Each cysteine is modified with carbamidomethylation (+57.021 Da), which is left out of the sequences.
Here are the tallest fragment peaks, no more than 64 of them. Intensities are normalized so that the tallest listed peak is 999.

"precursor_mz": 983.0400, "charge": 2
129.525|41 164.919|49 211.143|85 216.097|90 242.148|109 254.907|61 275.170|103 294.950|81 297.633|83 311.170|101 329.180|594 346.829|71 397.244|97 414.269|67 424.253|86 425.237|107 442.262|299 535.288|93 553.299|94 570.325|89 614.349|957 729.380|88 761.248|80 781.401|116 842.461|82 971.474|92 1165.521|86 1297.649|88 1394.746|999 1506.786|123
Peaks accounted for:
  275.170 y2
  614.349 y5
  729.380 y6
  842.461 y7
  1394.746 y12
  216.097 b2
  329.180 b3
  442.262 b4
  570.325 b5
  311.170 b3-H2O
  424.253 b4-H2O
  425.237 b4-NH3
  553.299 b5-NH3
  414.269 a4
  211.143 internal-PL
  242.148 internal-LQ
Hits:
1) QSLLQPLNVEIDPEIQK isolated at M+1	0.90
Modified residues: none
Molecular formula: C87H146N22O29
Theoretical neutral mass: 1963.0626 Da
Backbone bonds with an ion: 8 of 16
From protein: Keratin, type II cytoskeletal 1 (KRT1, P04264)
Residues: 159-175
Observed mass: 1964.065 Da (M+1 peak)
Stretches of unproven order: Q1-S2, P6-E10, P13-I15, Q16-K17

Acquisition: Biological source: Homo sapiens. These are HCD spectra.